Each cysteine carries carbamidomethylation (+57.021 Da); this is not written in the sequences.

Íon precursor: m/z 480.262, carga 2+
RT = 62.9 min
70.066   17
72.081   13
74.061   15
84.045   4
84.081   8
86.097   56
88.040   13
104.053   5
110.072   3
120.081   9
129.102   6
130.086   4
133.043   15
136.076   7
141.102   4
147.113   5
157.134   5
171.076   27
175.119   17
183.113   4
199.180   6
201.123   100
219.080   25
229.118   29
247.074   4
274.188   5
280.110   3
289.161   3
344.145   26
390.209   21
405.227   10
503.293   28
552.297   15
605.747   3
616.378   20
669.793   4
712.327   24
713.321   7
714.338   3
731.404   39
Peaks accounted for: immonium T (74.061), immonium L/I (86.097), a1 (88.040), y1 (175.119), a2 (201.123), b2 (229.118), y2 (289.161), b3 (344.145), y3 (390.209), y4 (503.293), b5-H2O (552.297), y5 (616.378), y6 (731.404)
Sequence: DLDLLTNR
Assignment confidence: near certain, 99%
Modified residues: none; Theoretical neutral mass: 958.5084 Da; Share of listed intensity explained: 62%; Bonds covered: 6 of 7; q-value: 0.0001; Source protein: Uncharacterized protein (GL50803_005883, A8BKV3); Position in protein: 320-327; Species: Giardia intestinalis; Neutral mass: 958.509 Da; Order not fixed by the main ion series: D1-L2

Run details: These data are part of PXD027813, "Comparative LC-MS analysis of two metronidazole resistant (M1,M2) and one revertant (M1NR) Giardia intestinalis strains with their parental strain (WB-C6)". The sample was sourced from Giardia lamblia ATCC 50803. Experimental condition: material: trophozoite cells; medium: TYI-S-33; strain: WB-C6; genotype: parental, metronidazole sensitive. The peptides result from digestion with trypsin. Fragmentation was carried out by HCD, with Q Exactive Plus as the instrument.